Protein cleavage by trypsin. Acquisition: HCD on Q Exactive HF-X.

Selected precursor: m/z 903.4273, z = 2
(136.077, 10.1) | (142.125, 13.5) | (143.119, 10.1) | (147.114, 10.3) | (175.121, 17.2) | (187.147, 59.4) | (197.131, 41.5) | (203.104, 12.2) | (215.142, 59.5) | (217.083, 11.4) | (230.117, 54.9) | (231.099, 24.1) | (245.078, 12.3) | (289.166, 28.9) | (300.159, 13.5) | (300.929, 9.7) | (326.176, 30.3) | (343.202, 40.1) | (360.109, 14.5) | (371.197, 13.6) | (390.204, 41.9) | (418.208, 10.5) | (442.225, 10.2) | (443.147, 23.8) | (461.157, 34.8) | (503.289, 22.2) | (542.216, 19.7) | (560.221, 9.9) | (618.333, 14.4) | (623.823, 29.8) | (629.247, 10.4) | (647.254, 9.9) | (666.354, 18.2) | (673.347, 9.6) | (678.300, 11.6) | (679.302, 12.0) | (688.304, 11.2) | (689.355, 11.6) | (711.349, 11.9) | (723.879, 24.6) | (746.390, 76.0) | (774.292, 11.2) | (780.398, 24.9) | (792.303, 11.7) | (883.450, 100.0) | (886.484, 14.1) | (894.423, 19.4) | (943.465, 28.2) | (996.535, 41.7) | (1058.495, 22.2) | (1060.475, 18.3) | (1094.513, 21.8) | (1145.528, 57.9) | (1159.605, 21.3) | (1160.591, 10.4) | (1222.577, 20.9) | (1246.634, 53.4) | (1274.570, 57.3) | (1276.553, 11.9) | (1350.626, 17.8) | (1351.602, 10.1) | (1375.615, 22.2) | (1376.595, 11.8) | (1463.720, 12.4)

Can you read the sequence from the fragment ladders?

Taking the precursor at m/z 903.4273 with its charge of 2+, we get a neutral mass of 1804.840 Da.

y ladder as read from the C-terminus, with water plus a proton (19.018) as the base:
y1 175.121: +156.103 = R
y2 289.166: +114.045 = N
y3 418.208: +129.042 = E
y5 618.333: +200.125 = a gap that could be L/I + S, or T + V
y6 689.355: +71.022 = A
y7 746.390: +57.035 = G
y8 883.450: +137.060 = H
y9 996.535: +113.085 = L/I
y10 1159.605: +163.070 = Y
y11 1246.634: +87.029 = S
Remaining mass between the last y ion and MH+: 559.21 = a stretch of undetermined residues

b series (read from the N-terminus; start 1.007, a proton):
b2 245.078: +244.071 = a gap that could be D + E, or M(+15.99) + P
b3 360.109: +115.031 = D
b4 461.157: +101.048 = T
b5 560.221: +99.064 = V
b6 647.254: +87.033 = S
b ion 1060.475: +413.221 = a stretch of undetermined residues

Combined: [244.071 Da]DTVSYLHGA[200.125 Da]ENR. These steps give only the mass of each gap. Leu and Ile weigh the same, so both are written L.

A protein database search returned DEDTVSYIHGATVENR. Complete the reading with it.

244.071 Da is DE, whose residues add up to 244.070.
200.125 Da is TV, whose residues add up to 200.116.
The whole peptide comes to 1804.823 Da, against 1804.840 measured.

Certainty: almost certain
Interpreted peaks: 136.077: imm(Y); 175.121: y1; 217.083: a2; 245.078: b2; 289.166: y2; 360.109: b3; 418.208: y3; 442.225: y8^2+; 443.147: b4-H2O; 461.157: b4; 542.216: b5-H2O; 560.221: b5; 618.333: y5; 623.823: y11^2+; 629.247: b6-H2O; 647.254: b6; 673.347: y12^2+; 689.355: y6; 723.879: y13^2+; 746.390: y7; 792.303: b7-H2O; 883.450: y8; 894.423: prec-H2O^2+; 996.535: y9; 1060.475: b9; 1159.605: y10; 1246.634: y11
Likely co-fragmented peptide: TQIIQQSDTISESEAR (2+), giving 230.117: b2; 343.202: b3; 1094.513: y10; 1222.577: y11; 1350.626: y12; 1463.720: y13